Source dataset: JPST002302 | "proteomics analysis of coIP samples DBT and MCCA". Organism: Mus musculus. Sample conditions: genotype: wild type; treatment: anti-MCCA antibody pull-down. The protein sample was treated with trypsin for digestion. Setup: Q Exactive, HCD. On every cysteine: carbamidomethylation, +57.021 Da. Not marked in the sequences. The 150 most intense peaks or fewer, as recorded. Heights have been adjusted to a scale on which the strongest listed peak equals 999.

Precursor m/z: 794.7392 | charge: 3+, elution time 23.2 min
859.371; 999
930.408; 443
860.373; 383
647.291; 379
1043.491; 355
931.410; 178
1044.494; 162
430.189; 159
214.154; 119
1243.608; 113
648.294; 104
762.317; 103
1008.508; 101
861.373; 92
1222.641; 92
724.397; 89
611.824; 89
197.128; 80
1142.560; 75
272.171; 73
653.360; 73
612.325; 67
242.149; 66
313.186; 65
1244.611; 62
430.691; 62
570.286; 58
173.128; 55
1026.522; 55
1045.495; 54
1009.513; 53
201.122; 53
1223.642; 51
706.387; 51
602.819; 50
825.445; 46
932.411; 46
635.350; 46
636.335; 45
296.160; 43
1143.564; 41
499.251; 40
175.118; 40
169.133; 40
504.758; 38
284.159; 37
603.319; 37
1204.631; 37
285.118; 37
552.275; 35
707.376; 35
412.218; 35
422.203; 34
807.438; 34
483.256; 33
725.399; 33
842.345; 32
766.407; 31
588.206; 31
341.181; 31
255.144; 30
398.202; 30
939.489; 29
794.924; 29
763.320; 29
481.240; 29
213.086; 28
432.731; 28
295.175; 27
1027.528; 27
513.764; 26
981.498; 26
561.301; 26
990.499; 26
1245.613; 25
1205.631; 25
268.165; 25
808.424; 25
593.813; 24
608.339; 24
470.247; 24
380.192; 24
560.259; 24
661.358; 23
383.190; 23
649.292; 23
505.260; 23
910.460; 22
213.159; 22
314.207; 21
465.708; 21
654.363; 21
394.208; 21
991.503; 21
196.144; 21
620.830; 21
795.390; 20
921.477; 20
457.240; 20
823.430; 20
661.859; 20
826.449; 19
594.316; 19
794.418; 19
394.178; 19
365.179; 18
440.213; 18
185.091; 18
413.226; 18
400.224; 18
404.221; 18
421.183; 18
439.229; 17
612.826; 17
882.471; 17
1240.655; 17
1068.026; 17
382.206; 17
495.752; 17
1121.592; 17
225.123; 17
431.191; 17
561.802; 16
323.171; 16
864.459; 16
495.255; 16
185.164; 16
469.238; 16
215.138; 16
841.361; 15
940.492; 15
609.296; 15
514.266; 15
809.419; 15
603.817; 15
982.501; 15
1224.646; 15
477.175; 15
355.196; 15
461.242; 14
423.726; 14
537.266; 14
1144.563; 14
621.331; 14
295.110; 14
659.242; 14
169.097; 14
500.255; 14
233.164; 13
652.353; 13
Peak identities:
169.097: int. AP
169.133: int. PV-CO
173.128: int. SI-CO
175.118: y1
185.091: int. PD-CO
185.164: int. VL-CO
197.128: int. PV
201.122: int. SI
213.086: int. PD
213.159: int. VL
214.154: a2
215.138: int. IT
225.123: b2-NH3
242.149: b2
255.144: y2-NH3
268.165: int. PVA
272.171: y2
295.175: b3-H2O
296.160: b3-NH3
313.186: b3
314.207: int. ITV
341.181: int. SGPV
382.206: b4-H2O
383.190: b4-NH3
421.183: y7-H2O++
430.189: y7++
430.691: y7++ iso1
431.191: y7++ iso2
439.229: b5-H2O
440.213: b5-NH3
457.240: b5
465.708: y8++
483.256: int. PVATGG
537.266: b6-NH3
560.259: y4
588.206: int. PDSCQ
635.350: b7-H2O
636.335: b7-NH3
647.291: y5
648.294: y5 iso1
649.292: y5 iso2
653.360: b7
654.363: b7 iso1
706.387: b8-H2O
707.376: b8-NH3
724.397: b8
725.399: b8 iso1
762.317: y6
763.320: y6 iso1
807.438: b9-H2O
808.424: b9-NH3
825.445: b9
826.449: b9 iso1
841.361: y7-H2O
842.345: y7-NH3
859.371: y7
860.373: y7 iso1
861.373: y7 iso2
864.459: b10-H2O
882.471: b10
921.477: b11-H2O
930.408: y8
931.410: y8 iso1
932.411: y8 iso2
939.489: b11
940.492: b11 iso1
1008.508: b12-H2O
1009.513: b12-H2O iso1
1026.522: b12
1027.528: b12 iso1
1043.491: y9
1044.494: y9 iso1
1045.495: y9 iso2
1121.592: b13-H2O
1142.560: y10
1143.564: y10 iso1
1144.563: y10 iso2
1222.641: b14-H2O
1223.642: b14-H2O iso1
1224.646: b14-H2O iso2
1240.655: b14
1243.608: y11
1244.611: y11 iso1
1245.613: y11 iso2
Ranking: {"QIASGPVATGGSITVLAPDSCQPR": 0.99}
PTMs: only the fixed ones | Molecular formula: C100H168N30O35S | Error: -2.2 ppm | Intensity explained: 79% | Backbone bonds with an ion: 19 of 23 | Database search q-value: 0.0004 | Neutral mass: 2381.196 Da